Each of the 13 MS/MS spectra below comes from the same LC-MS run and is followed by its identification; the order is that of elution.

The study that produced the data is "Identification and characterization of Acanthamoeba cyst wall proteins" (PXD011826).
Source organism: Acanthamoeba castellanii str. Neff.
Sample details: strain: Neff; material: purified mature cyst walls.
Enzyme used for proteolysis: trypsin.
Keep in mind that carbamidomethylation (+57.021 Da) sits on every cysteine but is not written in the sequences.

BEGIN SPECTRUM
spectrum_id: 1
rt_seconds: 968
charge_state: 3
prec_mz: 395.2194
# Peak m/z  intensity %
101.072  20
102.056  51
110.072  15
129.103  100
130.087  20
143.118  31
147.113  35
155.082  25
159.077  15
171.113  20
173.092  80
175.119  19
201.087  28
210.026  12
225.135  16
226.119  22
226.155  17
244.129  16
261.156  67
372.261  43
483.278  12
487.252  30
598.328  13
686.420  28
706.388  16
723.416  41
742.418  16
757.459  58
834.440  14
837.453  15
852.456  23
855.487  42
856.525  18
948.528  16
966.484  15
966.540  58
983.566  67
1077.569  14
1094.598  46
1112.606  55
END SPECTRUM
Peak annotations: 147.113 [y1], 261.156 [y2], 487.252 [y4], 244.129 [y4 2+], 742.418 [y6], 983.566 [y8], 1112.606 [y9], 201.087 [b2], 598.328 [b5], 129.103 [y1-H2O], 130.087 [y1-NH3], 966.540 [y8-NH3], 483.278 [y8-H2O 2+], 1094.598 [y9-H2O], 173.092 [a2], 101.072 [immonium Q], 102.056 [immonium E]
Assignment: AEQLRVPENK
ID confidence: almost certain, 99%
Probable second peptide in the scan: GTGLVASQVPKK [z=3] - 159.077 [b2], 372.261 [y3], 686.420 [y6], 757.459 [y7], 856.525 [y8]

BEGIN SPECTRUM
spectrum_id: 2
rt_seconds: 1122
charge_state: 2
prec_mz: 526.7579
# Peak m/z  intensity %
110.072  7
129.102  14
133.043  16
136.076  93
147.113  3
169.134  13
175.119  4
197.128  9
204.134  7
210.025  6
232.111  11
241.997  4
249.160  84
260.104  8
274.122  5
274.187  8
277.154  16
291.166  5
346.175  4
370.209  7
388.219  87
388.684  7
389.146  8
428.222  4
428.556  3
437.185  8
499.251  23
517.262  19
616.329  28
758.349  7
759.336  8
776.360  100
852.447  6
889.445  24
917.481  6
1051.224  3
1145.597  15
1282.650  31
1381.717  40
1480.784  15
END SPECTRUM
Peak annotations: 147.113 [y1], 204.134 [y2], 291.166 [y3], 388.219 [y4], 517.262 [y5], 616.329 [y6], 776.360 [y7], 388.684 [y7 2+], 889.445 [y8], 277.154 [b2], 437.185 [b3], 129.102 [y1-H2O], 370.209 [y4-H2O], 499.251 [y5-H2O], 758.349 [y7-H2O], 759.336 [y7-NH3], 249.160 [a2], 232.111 [int. CV-CO], 260.104 [int. CV], 274.122 [int. LC], 389.146 [int. CVE], 133.043 [immonium C(cam)], 136.076 [immonium Y]
Assignment: YLCVEPSGK
ID confidence: almost certain, 99%

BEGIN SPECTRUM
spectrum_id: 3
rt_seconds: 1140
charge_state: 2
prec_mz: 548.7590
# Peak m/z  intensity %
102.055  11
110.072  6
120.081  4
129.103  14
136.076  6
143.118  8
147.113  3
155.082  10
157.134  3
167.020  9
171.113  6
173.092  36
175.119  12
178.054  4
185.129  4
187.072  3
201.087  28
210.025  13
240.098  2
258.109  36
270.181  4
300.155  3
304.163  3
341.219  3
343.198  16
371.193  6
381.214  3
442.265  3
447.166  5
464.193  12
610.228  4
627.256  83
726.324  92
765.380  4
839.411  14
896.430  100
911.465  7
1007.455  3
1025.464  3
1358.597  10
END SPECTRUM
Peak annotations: 175.119 [y1], 304.163 [y2], 464.193 [y3], 627.256 [y4], 726.324 [y5], 839.411 [y6], 896.430 [y7], 1025.464 [y8], 201.087 [b2], 258.109 [b3], 371.193 [b4], 447.166 [y3-NH3], 610.228 [y4-NH3], 1007.455 [y8-H2O], 240.098 [b3-H2O], 173.092 [a2], 343.198 [a4], 143.118 [int. GL-CO], 171.113 [int. GL], 187.072 [int. EG], 270.181 [int. GLV], 300.155 [int. EGL], 102.055 [immonium E], 136.076 [immonium Y]
Assignment: AEGLVYCER
ID confidence: almost certain, 99%

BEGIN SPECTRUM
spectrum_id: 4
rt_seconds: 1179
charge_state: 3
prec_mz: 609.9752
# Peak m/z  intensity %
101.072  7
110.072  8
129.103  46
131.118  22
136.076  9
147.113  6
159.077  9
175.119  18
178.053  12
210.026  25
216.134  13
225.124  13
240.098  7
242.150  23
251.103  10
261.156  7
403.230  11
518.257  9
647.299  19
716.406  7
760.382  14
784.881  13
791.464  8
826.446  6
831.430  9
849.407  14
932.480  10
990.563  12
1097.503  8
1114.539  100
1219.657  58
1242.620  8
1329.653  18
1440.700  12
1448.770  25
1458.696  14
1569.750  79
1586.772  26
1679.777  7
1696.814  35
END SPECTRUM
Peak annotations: 175.119 [y1], 403.230 [y3], 518.257 [y4], 647.299 [y5], 760.382 [y6], 1114.539 [y9], 1242.620 [y10], 1329.653 [y11], 1458.696 [y12], 1586.772 [y13], 242.150 [b2], 1097.503 [y9-NH3], 1440.700 [y12-H2O], 1569.750 [y13-NH3], 784.881 [y13-H2O 2+], 1696.814 [y14-H2O], 849.407 [y14-NH3 2+], 225.124 [b2-NH3], 216.134 [int. SK], 101.072 [immonium Q]
Assignment: LQQESKPEQIEDLDR
ID confidence: almost certain, 99%

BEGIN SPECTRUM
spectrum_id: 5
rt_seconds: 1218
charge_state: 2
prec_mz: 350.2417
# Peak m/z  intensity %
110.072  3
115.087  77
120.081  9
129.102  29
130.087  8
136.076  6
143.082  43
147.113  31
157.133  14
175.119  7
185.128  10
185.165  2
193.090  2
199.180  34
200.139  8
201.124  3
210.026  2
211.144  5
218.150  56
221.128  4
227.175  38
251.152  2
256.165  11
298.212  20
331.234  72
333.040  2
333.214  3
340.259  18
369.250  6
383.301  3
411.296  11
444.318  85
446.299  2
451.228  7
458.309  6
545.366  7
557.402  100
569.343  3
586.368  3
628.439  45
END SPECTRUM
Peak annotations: 147.113 [y1], 218.150 [y2], 331.234 [y3], 444.318 [y4], 557.402 [y5], 628.439 [y6], 143.082 [b2], 256.165 [b3], 369.250 [b4], 129.102 [y1-H2O], 130.087 [y1-NH3], 200.139 [y2-H2O], 201.124 [y2-NH3], 115.087 [a2], 157.133 [int. AI-CO], 185.128 [int. AI], 199.180 [int. II-CO], 227.175 [int. II], 298.212 [int. AII], 340.259 [int. IIL], 411.296 [int. AIIL]
Assignment: AAIILAK
ID confidence: almost certain, 99%

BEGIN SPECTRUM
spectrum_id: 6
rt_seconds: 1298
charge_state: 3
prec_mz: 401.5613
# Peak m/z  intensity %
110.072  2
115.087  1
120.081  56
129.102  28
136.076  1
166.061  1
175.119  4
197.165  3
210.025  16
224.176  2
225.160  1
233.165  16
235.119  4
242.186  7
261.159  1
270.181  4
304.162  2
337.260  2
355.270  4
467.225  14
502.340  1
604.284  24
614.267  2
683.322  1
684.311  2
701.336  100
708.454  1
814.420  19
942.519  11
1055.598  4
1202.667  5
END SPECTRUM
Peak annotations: 175.119 [y1], 304.162 [y2], 467.225 [y3], 604.284 [y4], 701.336 [y5], 814.420 [y6], 942.519 [y7], 1055.598 [y8], 261.159 [b2], 502.340 [b4], 683.322 [y5-H2O], 684.311 [y5-NH3], 233.165 [a2], 1202.667 [parent], 235.119 [int. PH], 242.186 [int. LK], 355.270 [int. LKL], 110.072 [immonium H], 120.081 [immonium F], 136.076 [immonium Y]
Assignment: FLKLPHYER
ID confidence: almost certain, 99%

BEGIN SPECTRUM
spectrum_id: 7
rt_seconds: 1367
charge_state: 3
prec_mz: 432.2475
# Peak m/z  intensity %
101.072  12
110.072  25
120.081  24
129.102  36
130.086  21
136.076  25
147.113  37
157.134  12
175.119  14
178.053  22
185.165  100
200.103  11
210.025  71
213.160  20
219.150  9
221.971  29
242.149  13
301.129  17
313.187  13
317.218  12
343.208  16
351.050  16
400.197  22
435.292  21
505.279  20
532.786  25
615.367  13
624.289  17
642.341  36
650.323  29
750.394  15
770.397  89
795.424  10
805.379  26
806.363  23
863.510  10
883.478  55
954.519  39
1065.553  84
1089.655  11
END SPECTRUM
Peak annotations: 147.113 [y1], 505.279 [y4], 642.341 [y5], 770.397 [y7], 883.478 [y8], 954.519 [y9], 213.160 [b2], 129.102 [y1-H2O], 130.086 [y1-NH3], 1065.553 [y10-NH3], 185.165 [a2], 200.103 [int. QA], 242.149 [int. IQ], 313.187 [int. IQA], 101.072 [immonium Q], 110.072 [immonium H]
Assignment: VIQALGAHMNIK
ID confidence: almost certain, 99%

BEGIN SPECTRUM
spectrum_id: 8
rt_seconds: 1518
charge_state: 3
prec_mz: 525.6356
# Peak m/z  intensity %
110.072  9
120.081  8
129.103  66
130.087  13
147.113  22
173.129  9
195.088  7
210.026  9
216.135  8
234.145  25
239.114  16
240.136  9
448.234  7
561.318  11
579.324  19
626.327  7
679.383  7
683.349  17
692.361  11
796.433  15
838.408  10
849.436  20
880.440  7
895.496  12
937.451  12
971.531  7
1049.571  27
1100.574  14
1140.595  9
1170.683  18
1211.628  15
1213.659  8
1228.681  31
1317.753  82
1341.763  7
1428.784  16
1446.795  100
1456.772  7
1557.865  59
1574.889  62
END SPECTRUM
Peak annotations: 147.113 [y1], 234.145 [y2], 1170.683 [y11], 1317.753 [y12], 1446.795 [y13], 579.324 [b10 2+], 1341.763 [b12], 1428.784 [b13], 129.103 [y1-H2O], 130.087 [y1-NH3], 216.135 [y2-H2O], 240.136 [b2-H2O], 1574.889 [parent], 120.081 [immonium F]
Assignment: KEFSLRPVAEALSK
ID confidence: almost certain, 99%

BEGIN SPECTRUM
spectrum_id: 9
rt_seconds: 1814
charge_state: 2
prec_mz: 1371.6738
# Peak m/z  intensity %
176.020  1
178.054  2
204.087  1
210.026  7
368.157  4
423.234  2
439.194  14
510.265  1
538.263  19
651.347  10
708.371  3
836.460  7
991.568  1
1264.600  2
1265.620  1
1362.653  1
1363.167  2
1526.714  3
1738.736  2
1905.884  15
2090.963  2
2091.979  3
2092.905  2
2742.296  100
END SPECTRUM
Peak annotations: 423.234 [y3], 1526.714 [y13], 2091.979 [y19], 368.157 [b3], 439.194 [b4], 538.263 [b5], 651.347 [b6], 708.371 [b7], 836.460 [b8], 510.265 [a5], 1362.653 [parent-H2O 2+], 1363.167 [parent-NH3 2+]
Assignment: [+42.0106]-STHAVIGKPAPDFDEEAVLGQDFTR
ID confidence: highly likely, 90%

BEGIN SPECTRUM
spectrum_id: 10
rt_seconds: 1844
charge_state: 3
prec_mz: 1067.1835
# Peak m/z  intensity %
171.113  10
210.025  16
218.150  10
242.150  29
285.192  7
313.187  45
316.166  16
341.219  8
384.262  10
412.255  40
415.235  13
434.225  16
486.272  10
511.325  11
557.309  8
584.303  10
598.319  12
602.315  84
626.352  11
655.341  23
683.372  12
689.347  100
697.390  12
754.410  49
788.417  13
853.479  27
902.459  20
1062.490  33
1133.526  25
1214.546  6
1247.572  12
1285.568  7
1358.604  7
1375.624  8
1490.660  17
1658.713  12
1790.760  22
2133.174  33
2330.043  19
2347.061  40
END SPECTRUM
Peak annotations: 218.150 [y2], 434.225 [y4], 602.315 [y6], 689.347 [y7], 788.417 [y8], 902.459 [y9], 1062.490 [y10], 1133.526 [y11], 1247.572 [y12], 1375.624 [y13], 1490.660 [y14], 1790.760 [y17], 2347.061 [y23], 171.113 [b2], 242.150 [b3], 313.187 [b4], 412.255 [b5], 511.325 [b6], 626.352 [b7], 697.390 [b8], 754.410 [b9], 853.479 [b10], 584.303 [y6-H2O], 1358.604 [y13-NH3], 2330.043 [y23-NH3], 285.192 [a4], 384.262 [a5], 316.166 [int. PFA], 341.219 [int. VAAV], 415.235 [int. VPFA], 486.272 [int. PFAVA], 557.309 [int. PFAVAA]
Assignment: AVAAVVDAGVPFAVAAGNEDQNACNVSPASEAK
ID confidence: almost certain, 99%

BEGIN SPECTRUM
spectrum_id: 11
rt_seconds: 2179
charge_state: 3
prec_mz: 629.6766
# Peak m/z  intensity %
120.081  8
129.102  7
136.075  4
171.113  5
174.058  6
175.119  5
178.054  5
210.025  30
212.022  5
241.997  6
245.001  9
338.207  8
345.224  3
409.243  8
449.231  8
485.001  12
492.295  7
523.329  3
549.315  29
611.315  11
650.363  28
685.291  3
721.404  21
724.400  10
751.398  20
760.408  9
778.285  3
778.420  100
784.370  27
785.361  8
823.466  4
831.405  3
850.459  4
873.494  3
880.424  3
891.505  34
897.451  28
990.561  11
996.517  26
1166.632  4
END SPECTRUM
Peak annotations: 175.119 [y1], 345.224 [y3], 492.295 [y4], 549.315 [y5], 650.363 [y6], 721.404 [y7], 778.420 [y8], 891.505 [y9], 990.561 [y10], 174.058 [b1], 685.291 [b6], 784.370 [b7], 897.451 [b8], 449.231 [b8 2+], 996.517 [b9], 1166.632 [b11], 760.408 [y8-H2O], 873.494 [y9-H2O], 880.424 [b8-NH3], 171.113 [int. LG], 120.081 [immonium F]
Assignment: [+42.0106]-MDGKPNVLVLGATGFIGR
ID confidence: almost certain, 99%

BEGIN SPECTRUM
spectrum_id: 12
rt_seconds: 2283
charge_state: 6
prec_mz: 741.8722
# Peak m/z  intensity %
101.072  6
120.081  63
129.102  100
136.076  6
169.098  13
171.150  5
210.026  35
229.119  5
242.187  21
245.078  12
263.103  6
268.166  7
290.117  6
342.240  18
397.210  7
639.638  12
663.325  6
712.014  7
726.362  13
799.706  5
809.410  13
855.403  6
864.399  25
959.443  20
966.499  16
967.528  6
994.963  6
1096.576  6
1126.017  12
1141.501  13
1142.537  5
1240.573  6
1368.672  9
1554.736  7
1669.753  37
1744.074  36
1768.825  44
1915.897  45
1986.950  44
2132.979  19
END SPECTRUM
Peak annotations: 864.399 [y6], 1141.501 [y8], 1240.573 [y9], 1368.672 [y10], 1554.736 [y12], 1669.753 [y13], 1768.825 [y14], 1915.897 [y15], 1986.950 [y16], 712.014 [y17 3+], 242.187 [b2], 967.528 [b9], 1096.576 [b10], 169.098 [int. PA], 229.119 [int. VE], 245.078 [int. DE], 263.103 [int. FD], 268.166 [int. PAV], 397.210 [int. PAVE], 101.072 [immonium Q], 120.081 [immonium F], 136.076 [immonium Y]
Assignment: IKPAVETLDELLKEGQQGTFDFAFVDADKVNYPHYYER
ID confidence: highly likely, 90%

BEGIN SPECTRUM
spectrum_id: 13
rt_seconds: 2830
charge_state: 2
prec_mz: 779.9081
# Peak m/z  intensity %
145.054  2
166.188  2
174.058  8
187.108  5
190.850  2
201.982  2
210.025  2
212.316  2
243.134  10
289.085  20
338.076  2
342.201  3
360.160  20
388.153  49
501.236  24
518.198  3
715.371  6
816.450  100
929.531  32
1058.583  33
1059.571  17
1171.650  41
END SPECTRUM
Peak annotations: 816.450 [y6], 929.531 [y7], 1058.583 [y8], 1171.650 [y9], 174.058 [b1], 289.085 [b2], 388.153 [b3], 501.236 [b4], 360.160 [a3], 243.134 [int. LE], 342.201 [int. VLE]
Assignment: [+42.0106]-MDVLELPFHFLR
ID confidence: almost certain, 99%